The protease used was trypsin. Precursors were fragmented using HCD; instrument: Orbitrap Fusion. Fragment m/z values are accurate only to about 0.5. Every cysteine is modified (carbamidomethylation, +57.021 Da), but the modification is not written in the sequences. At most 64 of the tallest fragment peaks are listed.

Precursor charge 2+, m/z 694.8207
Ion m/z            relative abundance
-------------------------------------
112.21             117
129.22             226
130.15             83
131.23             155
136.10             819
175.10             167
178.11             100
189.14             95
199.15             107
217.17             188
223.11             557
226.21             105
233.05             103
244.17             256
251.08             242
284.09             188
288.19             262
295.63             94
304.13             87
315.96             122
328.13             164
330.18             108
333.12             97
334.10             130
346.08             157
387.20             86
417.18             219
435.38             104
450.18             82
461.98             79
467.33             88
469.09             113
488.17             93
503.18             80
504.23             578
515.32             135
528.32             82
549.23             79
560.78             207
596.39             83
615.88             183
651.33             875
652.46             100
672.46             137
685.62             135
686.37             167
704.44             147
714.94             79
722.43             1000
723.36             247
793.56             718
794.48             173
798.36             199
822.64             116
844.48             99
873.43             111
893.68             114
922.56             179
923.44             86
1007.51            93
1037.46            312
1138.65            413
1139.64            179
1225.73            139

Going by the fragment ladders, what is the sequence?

Precursor: m/z 694.8207; charge: 2+; neutral mass: 1387.627 Da.

y series, read from the C-terminus, beginning at water plus a proton (19.018):
y1 175.10: +156.08 = R
y2 288.19: +113.09 = L/I
y3 417.18: +128.99 = E
y4 504.23: +87.05 = S
y5 651.33: +147.10 = F
y6 722.43: +71.10 = A
y7 793.56: +71.13 = A
y8 922.56: +129.00 = E
y9 1037.46: +114.90 = D
y10 1138.65: +101.19 = T
What is left from the last y ion to MH+: 249.98 = a gap, perhaps H + L/I, or S + Y

These singly charged ions give only part of the sequence: [gap 249.98]TDEAAFSELR. L = Leu or Ile.

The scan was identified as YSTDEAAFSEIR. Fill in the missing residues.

249.98 Da is YS, whose residues add up to 250.095.
Peptide mass: 1387.626 Da (calculated).

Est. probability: 99%
Peak labels:
175.10 y1
223.11 a2
233.05 b2-H2O
251.08 b2
288.19 y2
334.10 b3-H2O
417.18 y3
461.98 y8++
504.23 y4
651.33 y5
652.46 y5 M+1
722.43 y6
723.36 y6 M+1
793.56 y7
794.48 y7 M+1
922.56 y8
923.44 y8 M+1
1037.46 y9
1138.65 y10
1139.64 y10 M+1